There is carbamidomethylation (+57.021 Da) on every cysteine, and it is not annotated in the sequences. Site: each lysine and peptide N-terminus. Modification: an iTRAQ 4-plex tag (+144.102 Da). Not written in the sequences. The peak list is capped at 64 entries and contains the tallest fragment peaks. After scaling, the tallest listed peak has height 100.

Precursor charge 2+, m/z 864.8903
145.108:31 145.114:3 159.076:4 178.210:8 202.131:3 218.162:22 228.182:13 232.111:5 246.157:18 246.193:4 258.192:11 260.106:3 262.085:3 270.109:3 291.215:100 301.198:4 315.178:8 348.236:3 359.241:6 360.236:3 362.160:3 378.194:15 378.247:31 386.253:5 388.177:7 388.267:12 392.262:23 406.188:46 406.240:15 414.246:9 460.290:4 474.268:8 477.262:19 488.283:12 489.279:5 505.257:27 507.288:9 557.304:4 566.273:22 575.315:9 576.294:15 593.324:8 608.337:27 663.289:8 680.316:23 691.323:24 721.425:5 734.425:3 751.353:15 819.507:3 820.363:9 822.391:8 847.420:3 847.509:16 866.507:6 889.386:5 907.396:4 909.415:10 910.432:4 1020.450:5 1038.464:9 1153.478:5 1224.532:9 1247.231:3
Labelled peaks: 291.215 y1, 406.240 y2, 566.273 y3, 680.316 y4, 751.353 y5, 822.391 y6, 909.415 y7, 1038.464 y8, 1224.532 y10, 246.157 b1, 406.188 b2, 505.257 b3, 576.294 b4, 691.323 b5, 820.363 b6, 907.396 b7, 663.289 y4-NH3, 1020.450 y8-H2O, 388.177 b2-H2O, 889.386 b7-H2O, 218.162 a1, 378.194 a2, 477.262 a3, 159.076 internal SA, 232.111 internal CV-CO, 260.106 internal CV, 145.108 cleaved tag
ID: TCVADESAANCDK, probability 0.99
Elemental formula: C62[13C]6H113N19[15N]2O27S2; Calculated monoisotopic mass: 1727.7698 Da; Precursor mass error: -2.2 ppm; Bond coverage: 12 of 12; Precursor neutral mass: 1727.766 Da

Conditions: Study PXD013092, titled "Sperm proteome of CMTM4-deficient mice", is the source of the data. This sample is of Mus musculus origin. Experimental condition: material: sperm; itraq mix: Cmtm4 knockout and wild type. Digested with trypsin. Instrument: Q Exactive.